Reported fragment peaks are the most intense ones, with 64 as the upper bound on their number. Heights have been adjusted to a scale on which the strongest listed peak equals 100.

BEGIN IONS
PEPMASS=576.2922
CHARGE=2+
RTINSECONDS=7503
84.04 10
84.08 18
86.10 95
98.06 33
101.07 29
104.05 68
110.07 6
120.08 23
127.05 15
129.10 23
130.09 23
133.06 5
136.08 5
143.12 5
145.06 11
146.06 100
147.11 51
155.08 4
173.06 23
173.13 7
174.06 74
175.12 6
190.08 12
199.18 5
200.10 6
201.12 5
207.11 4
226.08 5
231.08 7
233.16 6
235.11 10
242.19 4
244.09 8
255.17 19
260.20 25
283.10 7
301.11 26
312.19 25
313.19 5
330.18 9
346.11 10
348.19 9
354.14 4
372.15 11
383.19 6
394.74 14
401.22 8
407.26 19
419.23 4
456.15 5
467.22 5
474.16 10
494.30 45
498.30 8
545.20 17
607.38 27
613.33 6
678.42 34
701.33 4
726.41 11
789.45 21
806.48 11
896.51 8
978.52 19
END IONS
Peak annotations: 147.11 (y1 +K) | 260.20 (y2 +L) | 407.26 (y3 +F) | 494.30 (y4 +S) | 607.38 (y5 +L) | 678.42 (y6 +A) | 806.48 (y7 +Q) | 978.52 (y9 +GD) | 174.06 (b1 +[+42.0106]-M) | 231.08 (b2 +G) | 346.11 (b3 +D) | 474.16 (b4 +Q) | 545.20 (b5 +A) | 129.10 (y1-H2O) | 130.09 (y1-NH3) | 242.19 (y2-H2O) | 789.45 (y7-NH3) | 394.74 (y7-H2O 2+) | 456.15 (b4-H2O) | 146.06 (a1) | 145.06 (internal GD-CO) | 173.06 (internal GD) | 173.13 (internal LS-CO) | 200.10 (internal QA) | 201.12 (internal LS) | 207.11 (internal SF-CO) | 235.11 (internal SF) | 244.09 (internal DQ) | 301.11 (internal GDQ) | 330.18 (internal LSF-H2O) | 348.19 (internal LSF) | 372.15 (internal GDQA) | 419.23 (internal ALSF) | 84.04 (immonium Q-NH3) | 84.08 (immonium K-NH3) | 86.10 (immonium L/I) | 101.07 (immonium Q) | 104.05 (immonium M) | 120.08 (immonium F)
ID: [+42.0106]-MGDQALSFLK
Confidence: 0.99
Formula: C51H82N12O16S | Calculated mass: 1150.5692 Da | Error: +0.5 ppm | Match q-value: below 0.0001 | Neutral mass: 1150.570 Da

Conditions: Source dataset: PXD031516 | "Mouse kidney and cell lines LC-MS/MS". The sample analysed here came from Mus musculus. Conditions of this sample: genotype: wild type. Peptides were produced with trypsin as the protease. The experiment used HCD for fragmentation.